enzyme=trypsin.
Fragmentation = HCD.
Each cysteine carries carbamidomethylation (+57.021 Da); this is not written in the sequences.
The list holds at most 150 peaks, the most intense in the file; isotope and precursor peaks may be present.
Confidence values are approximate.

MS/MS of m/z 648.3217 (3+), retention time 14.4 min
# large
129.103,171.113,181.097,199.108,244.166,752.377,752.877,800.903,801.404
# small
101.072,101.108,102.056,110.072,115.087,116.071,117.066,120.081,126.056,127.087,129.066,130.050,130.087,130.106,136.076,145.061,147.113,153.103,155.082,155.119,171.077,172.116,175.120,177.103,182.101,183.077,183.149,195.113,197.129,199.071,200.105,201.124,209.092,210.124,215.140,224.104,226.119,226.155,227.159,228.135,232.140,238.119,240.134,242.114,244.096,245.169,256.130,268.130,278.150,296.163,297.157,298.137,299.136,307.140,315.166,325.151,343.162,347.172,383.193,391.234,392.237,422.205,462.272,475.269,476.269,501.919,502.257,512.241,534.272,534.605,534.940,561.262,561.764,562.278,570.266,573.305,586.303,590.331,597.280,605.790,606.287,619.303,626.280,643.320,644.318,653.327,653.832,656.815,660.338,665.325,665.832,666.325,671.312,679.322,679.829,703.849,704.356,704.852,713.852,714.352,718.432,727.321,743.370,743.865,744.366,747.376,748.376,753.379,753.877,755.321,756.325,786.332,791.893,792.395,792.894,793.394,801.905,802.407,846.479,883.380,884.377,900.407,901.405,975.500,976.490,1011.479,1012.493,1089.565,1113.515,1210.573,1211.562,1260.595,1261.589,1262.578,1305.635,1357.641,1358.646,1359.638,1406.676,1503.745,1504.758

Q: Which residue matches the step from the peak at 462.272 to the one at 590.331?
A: The interval measures 128.059 and matches glutamine (Q), residue mass 128.059.

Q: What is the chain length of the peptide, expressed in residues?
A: 18 residues in total.

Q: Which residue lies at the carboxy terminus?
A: K (lysine).

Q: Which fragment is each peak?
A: y1 +K 147.113, y2 +P 244.166, y3 +F 391.234, y4 +A 462.272, y5 +Q 590.331, y6 +K 718.432, y7 +Q 846.479, y9 +NE 1089.565, y11 +SE 1305.635, y11^2+ 653.327, y12^2+ +T 703.849, y13 +P 1503.745, y13^2+ 752.377, y14^2+ +P 800.903, b2 +SG 145.061, b3 +P 242.114, b4 +T 343.162, y1-18 129.103, y1-17 130.087, y2-18 226.155, y5-17 573.305, y11-18^2+ 644.318, y13-18^2+ 743.370, y14-18^2+ 791.893, y14-17^2+ 792.395, b3-18 224.104, b4-18 325.151, b5-18 422.205, a2 117.066, a4 315.166, internal-GPT-18 238.119, internal-GPT 256.130, internal-PTP-18 278.150, internal-PTP 296.163, internal-QAF 347.172, internal-PPTS 383.193, internal-KQAF 475.269, internal-PPTSEN 626.280, imm. Q 101.072, imm. K 101.108, imm. E 102.056, imm. F 120.081, y1-18 13C 130.106, y2-18 13C 227.159, y2 13C 245.169, y3 13C 392.237, internal-KQAF 13C 476.269, y11^2+ 13C 653.832, y12^2+ 13C 704.356, y12^2+ 13C2 704.852, y13-18^2+ 13C 743.865, y13^2+ 13C 752.877, y13^2+ 13C2 753.379, y13^2+ 13C3 753.877, y14-17^2+ 13C 792.894, y14-17^2+ 13C2 793.394, y14^2+ 13C 801.404, y14^2+ 13C2 801.905, y14^2+ 13C3 802.407, y13 13C 1504.758

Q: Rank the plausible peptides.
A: SGPTPPTSENEQKQAFPK [0.99]

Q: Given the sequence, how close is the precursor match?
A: A theoretical m/z of 648.3217 puts the error at 0.0 ppm.

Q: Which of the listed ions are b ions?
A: b2, b3 and b4.

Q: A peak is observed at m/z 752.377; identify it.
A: The peak at m/z 752.377 is the ion y13^2+, which here means the last 13 residues (PTSENEQKQAFPK), charge 2+.